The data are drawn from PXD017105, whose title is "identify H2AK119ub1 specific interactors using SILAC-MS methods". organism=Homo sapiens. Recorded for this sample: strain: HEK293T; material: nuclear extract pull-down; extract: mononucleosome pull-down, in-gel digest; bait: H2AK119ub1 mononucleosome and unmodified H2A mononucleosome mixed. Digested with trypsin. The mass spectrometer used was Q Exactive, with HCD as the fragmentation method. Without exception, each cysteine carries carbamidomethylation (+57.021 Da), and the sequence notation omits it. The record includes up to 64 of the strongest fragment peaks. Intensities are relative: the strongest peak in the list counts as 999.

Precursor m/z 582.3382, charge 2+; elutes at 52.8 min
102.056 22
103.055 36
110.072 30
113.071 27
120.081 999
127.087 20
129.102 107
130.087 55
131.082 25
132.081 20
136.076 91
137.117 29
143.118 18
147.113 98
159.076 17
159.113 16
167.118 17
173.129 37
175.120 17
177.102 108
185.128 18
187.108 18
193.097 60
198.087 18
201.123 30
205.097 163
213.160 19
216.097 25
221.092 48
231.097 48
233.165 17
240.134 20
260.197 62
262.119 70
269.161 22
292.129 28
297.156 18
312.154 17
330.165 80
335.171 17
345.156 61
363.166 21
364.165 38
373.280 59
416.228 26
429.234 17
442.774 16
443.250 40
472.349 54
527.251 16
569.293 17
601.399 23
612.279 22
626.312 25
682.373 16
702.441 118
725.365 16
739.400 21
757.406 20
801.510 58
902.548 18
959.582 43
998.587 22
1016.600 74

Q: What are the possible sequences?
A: {"FGGTVTEVLLK": "very strong"}

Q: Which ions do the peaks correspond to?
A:
y(1): 147.11
y(2): 260.20
y(3): 373.28
y(4): 472.35
y(6): 702.44
y(7): 801.51
y(8): 902.55
y(9): 959.58
y(10): 1016.60
b(2): 205.10
b(3): 262.12
b(4): 363.17
y(1)-H2O: 129.10
y(1)-NH3: 130.09
y(8)-H2O++: 442.77
y(10)-H2O: 998.59
b(4)-H2O: 345.16
a(2): 177.10
a(4): 335.17
internal-GT-CO: 131.08
internal-GT: 159.08
internal-TV-CO: 173.13
internal-GGT-H2O: 198.09
internal-TV: 201.12
internal-VL: 213.16
internal-GGT: 216.10
internal-TE: 231.10
internal-VTE-H2O: 312.15
internal-VTE: 330.17
internal-VTEV: 429.23
internal-TEVL: 443.25
Imm-E: 102.06
Imm-F: 120.08